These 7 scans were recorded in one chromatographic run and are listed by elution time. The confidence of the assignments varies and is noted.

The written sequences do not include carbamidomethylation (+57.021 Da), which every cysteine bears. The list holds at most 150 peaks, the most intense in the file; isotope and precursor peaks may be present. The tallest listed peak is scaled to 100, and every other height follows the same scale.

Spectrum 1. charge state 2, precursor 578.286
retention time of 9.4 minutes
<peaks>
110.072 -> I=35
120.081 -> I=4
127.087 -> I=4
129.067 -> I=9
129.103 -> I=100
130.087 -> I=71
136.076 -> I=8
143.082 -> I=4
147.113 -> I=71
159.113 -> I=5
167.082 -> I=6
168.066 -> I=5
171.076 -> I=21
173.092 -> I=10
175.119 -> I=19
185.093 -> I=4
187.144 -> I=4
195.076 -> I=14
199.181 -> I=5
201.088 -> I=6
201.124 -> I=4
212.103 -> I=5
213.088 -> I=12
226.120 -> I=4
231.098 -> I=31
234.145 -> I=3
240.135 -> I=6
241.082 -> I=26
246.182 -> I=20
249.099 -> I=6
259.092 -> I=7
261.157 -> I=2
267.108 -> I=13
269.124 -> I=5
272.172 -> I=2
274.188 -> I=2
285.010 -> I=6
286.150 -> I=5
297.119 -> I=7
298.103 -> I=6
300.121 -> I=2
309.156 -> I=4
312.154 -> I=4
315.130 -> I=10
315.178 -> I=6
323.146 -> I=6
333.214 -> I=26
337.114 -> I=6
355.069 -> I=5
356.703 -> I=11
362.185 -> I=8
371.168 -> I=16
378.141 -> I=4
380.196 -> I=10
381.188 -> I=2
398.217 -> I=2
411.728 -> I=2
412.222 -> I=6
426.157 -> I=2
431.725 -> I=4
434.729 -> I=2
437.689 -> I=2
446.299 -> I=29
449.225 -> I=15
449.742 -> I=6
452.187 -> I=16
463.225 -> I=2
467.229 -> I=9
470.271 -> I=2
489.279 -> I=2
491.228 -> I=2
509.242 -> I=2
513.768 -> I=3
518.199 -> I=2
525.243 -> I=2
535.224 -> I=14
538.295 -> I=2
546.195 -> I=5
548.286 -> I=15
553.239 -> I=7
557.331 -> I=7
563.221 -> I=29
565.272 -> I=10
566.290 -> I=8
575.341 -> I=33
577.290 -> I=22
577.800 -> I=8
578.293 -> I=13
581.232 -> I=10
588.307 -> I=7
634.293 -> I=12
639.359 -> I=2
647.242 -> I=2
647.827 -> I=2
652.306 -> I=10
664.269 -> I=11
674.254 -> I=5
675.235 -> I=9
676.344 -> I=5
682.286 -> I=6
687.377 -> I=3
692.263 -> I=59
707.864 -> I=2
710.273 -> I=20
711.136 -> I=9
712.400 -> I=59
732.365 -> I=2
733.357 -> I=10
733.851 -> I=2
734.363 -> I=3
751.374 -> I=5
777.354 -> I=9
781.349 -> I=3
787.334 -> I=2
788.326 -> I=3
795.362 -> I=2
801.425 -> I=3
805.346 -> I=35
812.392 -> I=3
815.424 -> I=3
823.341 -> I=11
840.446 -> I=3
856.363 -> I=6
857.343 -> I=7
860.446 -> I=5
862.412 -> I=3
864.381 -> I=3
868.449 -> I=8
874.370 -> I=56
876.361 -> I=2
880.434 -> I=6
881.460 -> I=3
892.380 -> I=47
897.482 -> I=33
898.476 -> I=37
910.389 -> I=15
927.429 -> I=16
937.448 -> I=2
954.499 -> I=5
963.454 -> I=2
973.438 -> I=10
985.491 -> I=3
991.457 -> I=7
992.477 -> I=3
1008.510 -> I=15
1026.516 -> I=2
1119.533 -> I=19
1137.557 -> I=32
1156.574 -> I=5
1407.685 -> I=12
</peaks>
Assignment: EEGQHELSVK
Conf.: 99%
Not ruled out: none in contention
Fragment annotation: 110.072: immonium H, 129.103: y1-H2O, 130.087: y1-NH3, 147.113: y1, 201.124: internal LS, 231.098: a2, 241.082: b2-H2O, 246.182: y2, 249.099: internal HE-H2O, 259.092: b2, 267.108: internal HE, 297.119: internal EGQ-H2O, 298.103: b3-H2O, 315.130: internal EGQ, 323.146: internal GQH, 333.214: y3, 356.703: y6++, 362.185: internal HEL-H2O, 380.196: internal HEL, 411.728: y7-H2O++, 412.222: y7-NH3++, 446.299: y4, 452.187: internal EGQH, 467.229: internal HELS, 513.768: y9++, 553.239: a5, 557.331: y5-H2O, 563.221: b5-H2O, 575.341: y5, 581.232: b5, 692.263: b6-H2O, 710.273: b6, 712.400: y6, 805.346: b7-H2O, 892.380: b8-H2O, 897.482: y8, 910.389: b8, 991.457: b9-H2O, 1008.510: y9-H2O, 1026.516: y9

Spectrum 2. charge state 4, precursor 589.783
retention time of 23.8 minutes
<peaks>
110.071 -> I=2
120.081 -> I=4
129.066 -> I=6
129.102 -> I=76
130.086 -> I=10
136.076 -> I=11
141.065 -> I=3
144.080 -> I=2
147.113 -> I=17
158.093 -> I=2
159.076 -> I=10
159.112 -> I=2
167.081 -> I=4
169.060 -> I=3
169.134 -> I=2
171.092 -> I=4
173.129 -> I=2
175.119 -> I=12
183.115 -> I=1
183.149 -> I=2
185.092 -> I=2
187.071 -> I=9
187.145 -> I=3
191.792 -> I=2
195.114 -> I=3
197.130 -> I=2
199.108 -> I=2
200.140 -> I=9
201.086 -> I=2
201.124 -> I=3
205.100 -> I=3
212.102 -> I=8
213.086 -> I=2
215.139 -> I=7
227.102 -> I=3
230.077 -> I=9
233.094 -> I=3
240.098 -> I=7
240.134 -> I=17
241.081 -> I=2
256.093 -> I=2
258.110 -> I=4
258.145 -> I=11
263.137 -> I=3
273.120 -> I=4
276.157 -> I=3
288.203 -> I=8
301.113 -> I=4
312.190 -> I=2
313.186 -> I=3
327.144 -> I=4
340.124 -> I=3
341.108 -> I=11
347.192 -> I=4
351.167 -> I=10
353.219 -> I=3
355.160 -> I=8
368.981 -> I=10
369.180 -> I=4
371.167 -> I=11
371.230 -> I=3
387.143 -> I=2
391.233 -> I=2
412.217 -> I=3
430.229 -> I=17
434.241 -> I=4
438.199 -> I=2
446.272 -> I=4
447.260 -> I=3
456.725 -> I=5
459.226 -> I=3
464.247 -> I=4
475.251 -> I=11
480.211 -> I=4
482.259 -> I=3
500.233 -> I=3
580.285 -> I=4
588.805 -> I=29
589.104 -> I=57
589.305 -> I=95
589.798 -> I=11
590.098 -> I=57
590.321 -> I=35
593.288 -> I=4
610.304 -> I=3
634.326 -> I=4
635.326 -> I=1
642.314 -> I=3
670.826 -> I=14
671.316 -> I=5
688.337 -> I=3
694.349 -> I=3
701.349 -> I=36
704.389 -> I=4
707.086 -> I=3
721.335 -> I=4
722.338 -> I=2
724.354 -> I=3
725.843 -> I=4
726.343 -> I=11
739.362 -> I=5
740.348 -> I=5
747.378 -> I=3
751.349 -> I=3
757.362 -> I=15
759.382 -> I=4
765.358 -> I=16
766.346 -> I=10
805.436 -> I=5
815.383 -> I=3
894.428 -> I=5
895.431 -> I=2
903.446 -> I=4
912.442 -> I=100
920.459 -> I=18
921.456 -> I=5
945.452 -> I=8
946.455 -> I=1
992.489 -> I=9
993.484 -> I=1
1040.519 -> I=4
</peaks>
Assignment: EKIEQEMQGGDAKPNPEQAEK
Conf.: 99%
Not ruled out: none in contention
Fragment annotation: 129.102: y1-H2O, 130.086: y1-NH3, 147.113: y1, 230.077: internal GGD, 240.134: b2-H2O, 258.145: b2, 276.157: y2, 301.113: internal GGDA, 347.192: y3, 353.219: b3-H2O, 355.160: internal PEQ, 371.230: b3, 412.217: internal DAKP, 438.199: internal PNPE, 456.725: y8++, 475.251: y4, 482.259: b4-H2O, 500.233: b8-NH3++, 642.314: y12++, 670.826: y13++, 701.349: y6, 725.843: y14-H2O++, 726.343: y14-NH3++, 739.362: b6-H2O, 740.348: b6-NH3, 757.362: b6, 815.383: y7, 894.428: y8-H2O, 895.431: y8-H2O isotope, 912.442: y8

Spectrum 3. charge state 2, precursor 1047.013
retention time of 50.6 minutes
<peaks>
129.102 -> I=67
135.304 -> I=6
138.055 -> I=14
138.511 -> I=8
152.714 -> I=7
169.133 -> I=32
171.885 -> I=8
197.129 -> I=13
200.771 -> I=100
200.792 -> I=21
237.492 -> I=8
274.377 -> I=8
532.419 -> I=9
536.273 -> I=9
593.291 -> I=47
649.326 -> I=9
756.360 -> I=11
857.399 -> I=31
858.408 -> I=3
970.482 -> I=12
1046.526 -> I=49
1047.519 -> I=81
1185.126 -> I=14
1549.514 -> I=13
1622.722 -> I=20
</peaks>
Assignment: FKPVSQSDSFITYGPYEK
Conf.: 90%
Not ruled out: none in contention
Fragment annotation: 129.102: y1-H2O, 536.273: y4, 593.291: y5, 756.360: y6, 857.399: y7, 858.408: y7 isotope, 970.482: y8

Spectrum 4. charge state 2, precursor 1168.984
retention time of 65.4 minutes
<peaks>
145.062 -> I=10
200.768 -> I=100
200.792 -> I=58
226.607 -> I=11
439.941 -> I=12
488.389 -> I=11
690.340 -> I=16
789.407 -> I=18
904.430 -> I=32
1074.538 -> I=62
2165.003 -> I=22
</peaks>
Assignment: MADENGDDDNWAVDVSEEAVR
Conf.: 60%
Not ruled out: none in contention
Fragment annotation: 690.340: y6, 789.407: y7, 904.430: y8, 1074.538: y10

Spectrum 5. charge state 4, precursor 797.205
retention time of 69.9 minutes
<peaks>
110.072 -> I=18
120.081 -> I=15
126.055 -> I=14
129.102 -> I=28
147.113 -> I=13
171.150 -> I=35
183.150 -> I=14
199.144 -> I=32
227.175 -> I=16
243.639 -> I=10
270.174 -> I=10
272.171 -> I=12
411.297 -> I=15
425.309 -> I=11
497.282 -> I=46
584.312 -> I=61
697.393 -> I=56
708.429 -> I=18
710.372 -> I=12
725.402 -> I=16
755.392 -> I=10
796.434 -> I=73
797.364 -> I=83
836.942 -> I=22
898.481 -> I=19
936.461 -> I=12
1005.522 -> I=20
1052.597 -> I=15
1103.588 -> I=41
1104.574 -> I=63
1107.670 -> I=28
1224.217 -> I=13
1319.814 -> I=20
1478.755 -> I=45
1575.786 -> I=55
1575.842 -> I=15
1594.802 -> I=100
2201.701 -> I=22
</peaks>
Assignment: VVLLVAKPETGIVPPPPPPIASDNSLSPQPR
Conf.: 90%
Not ruled out: none in contention
Fragment annotation: 171.150: a2, 199.144: b2, 227.175: internal LL, 272.171: y2, 425.309: b4, 497.282: y4, 584.312: y5, 697.393: y6, 836.942: y16++, 898.481: y8, 1107.670: b11, 1319.814: b13, 1478.755: y14, 1575.786: y15

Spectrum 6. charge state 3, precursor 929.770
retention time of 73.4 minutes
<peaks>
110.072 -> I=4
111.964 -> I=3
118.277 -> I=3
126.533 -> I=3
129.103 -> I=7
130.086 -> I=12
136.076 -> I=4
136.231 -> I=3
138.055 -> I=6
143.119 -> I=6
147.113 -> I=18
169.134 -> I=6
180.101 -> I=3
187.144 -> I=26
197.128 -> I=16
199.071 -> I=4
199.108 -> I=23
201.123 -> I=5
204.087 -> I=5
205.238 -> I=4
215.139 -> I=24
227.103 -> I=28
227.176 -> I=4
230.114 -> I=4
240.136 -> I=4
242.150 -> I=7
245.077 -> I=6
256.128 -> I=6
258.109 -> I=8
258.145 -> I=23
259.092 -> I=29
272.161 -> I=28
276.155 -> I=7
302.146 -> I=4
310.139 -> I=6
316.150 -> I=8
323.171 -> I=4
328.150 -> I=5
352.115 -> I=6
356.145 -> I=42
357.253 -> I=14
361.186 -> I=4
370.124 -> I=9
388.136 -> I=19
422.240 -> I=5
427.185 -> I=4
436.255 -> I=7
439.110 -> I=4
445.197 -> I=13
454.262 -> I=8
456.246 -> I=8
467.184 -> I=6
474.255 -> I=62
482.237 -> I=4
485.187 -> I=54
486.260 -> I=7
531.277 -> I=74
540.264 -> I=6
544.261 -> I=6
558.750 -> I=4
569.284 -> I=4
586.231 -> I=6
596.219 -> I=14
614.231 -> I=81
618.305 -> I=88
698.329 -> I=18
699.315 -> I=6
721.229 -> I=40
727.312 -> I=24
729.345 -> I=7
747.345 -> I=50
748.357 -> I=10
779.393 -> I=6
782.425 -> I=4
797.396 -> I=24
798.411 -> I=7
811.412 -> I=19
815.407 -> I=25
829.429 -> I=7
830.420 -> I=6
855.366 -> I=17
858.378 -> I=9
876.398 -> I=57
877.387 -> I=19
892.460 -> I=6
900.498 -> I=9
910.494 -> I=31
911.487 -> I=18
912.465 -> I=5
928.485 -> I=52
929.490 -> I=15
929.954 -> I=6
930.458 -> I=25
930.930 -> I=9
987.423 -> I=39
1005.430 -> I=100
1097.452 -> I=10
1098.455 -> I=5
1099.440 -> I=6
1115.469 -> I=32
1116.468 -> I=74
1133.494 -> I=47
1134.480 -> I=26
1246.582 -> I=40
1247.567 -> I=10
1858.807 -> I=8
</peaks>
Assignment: TLGISLDEVPEEEEIQEEESGPTEK
Conf.: 99%
Not ruled out: none in contention
Fragment annotation: 129.103: y1-H2O, 130.086: y1-NH3, 147.113: y1, 180.101: y3-H2O++, 187.144: a2, 197.128: b2-H2O, 199.108: internal PT, 201.123: internal IS, 215.139: b2, 227.103: internal PE, 230.114: internal QE-CO, 242.150: internal IQ, 245.077: internal DE, 256.128: internal GPT, 258.109: internal QE, 258.145: y2-H2O, 259.092: internal EE, 272.161: b3, 276.155: y2, 310.139: internal PTE-H2O, 316.150: internal SLD, 328.150: internal PTE, 356.145: internal PEE, 370.124: internal EEE-H2O, 388.136: internal EEE, 454.262: b5-H2O, 456.246: y4-H2O, 474.255: y4, 485.187: internal PEEE, 531.277: y5, 614.231: internal PEEEE, 618.305: y6, 727.312: internal PEEEEI, 729.345: y7-H2O, 747.345: y7, 811.412: b8-H2O, 829.429: b8, 858.378: y8-H2O, 876.398: y8, 910.494: b9-H2O, 987.423: y9-H2O, 1005.430: y9, 1116.468: y10-NH3, 1133.494: y10, 1246.582: y11

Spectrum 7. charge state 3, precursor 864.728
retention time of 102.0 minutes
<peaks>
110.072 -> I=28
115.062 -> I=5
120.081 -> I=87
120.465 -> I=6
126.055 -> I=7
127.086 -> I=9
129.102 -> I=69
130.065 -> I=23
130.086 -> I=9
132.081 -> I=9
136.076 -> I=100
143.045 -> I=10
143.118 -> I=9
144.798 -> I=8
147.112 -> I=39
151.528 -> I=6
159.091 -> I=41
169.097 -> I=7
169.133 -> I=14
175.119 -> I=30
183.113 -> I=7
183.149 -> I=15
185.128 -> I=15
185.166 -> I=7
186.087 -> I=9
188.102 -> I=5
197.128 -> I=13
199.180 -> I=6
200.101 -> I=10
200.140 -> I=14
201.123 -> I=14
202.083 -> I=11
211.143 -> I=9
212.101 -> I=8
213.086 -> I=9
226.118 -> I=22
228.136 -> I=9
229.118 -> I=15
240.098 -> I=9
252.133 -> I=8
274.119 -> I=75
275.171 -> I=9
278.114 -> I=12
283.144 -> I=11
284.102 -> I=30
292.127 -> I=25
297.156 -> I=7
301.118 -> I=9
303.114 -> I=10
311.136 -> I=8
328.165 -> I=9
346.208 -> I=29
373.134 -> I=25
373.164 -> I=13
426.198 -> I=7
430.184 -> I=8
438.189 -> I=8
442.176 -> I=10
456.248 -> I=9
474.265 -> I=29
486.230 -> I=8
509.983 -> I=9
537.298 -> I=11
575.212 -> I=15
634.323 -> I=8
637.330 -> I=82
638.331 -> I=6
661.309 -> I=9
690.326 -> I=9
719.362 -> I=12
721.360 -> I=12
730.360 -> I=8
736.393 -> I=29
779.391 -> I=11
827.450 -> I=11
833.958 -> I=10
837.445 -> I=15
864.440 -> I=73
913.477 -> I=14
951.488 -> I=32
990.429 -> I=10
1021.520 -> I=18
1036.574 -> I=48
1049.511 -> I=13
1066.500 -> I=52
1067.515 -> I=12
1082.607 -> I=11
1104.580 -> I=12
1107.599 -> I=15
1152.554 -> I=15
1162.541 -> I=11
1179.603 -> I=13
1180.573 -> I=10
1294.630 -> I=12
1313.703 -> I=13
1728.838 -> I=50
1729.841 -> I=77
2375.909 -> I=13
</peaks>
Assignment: DWIDEQMAFYNLDNTVYQAQK
Conf.: 98%
Not ruled out: none in contention
Fragment annotation: 120.081: immonium F, 129.102: y1-H2O, 130.086: y1-NH3, 136.076: immonium Y, 147.112: y1, 159.091: immonium W, 274.119: a2, 275.171: y2, 284.102: b2-H2O, 346.208: y3, 373.134: internal DEQ, 474.265: y4, 637.330: y5, 638.331: y5 isotope, 736.393: y6, 837.445: y7, 951.488: y8, 1179.603: y10

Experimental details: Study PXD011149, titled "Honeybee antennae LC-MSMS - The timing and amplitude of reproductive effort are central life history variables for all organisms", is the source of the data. The sample derives from Apis mellifera. The enzyme used for digestion was trypsin. Spectra from Q Exactive.